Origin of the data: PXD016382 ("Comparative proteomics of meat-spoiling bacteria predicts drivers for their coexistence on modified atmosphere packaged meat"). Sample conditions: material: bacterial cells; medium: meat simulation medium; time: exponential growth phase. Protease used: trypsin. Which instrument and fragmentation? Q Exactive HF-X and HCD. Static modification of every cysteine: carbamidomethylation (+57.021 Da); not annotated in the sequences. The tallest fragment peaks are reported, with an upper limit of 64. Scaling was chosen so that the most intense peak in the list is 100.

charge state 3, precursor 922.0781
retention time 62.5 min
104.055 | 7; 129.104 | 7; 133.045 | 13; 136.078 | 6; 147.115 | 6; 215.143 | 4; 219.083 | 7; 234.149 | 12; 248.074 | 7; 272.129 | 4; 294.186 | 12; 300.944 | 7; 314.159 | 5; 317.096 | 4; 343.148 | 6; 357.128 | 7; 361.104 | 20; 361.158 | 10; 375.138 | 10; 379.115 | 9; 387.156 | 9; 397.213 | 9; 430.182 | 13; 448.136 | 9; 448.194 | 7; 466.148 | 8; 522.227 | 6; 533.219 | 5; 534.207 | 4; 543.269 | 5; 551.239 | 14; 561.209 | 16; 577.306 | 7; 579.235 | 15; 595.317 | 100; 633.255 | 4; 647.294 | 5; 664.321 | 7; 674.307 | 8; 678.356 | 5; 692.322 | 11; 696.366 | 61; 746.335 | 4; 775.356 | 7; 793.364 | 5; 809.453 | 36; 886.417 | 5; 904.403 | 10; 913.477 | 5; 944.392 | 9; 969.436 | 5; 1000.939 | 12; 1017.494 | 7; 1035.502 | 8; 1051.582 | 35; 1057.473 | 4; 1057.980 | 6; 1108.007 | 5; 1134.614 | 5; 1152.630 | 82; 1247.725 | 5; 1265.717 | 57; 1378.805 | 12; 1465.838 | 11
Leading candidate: VGDDYTILSDIQGM(+15.99)EDHFGDMDFK (confidence 60%) / VGDDYTILSDIQGMEDHFGDM(+15.99)DFK (confidence 30%)
Protein: Polyribonucleotide nucleotidyltransferase (pnp, A0A1D2KHP7) | Neutral mass: 2763.212 Da
Peak identities for the leading candidate: y1 147.115; y2 294.186; y16^2 944.392; y17^2 1000.939; y18^2 1057.473; y19^2 1108.007; b3 272.129; b4 387.156; b6-18 633.255; a2 129.104; imm(M) 104.055; imm(Y) 136.078; y18^2 M+1 1057.980
Likely interfering peptide: MSCSLLTEILTPTYSK (2+), giving b2 219.083; y2 234.149; b3 379.115; y3 397.213; b4 466.148; b5 579.235; y5 595.317; b6 692.322; y6 696.366; y7 809.453; b9 1035.502; y9 1051.582; y10 1152.630; y11 1265.717; y12 1378.805; y13 1465.838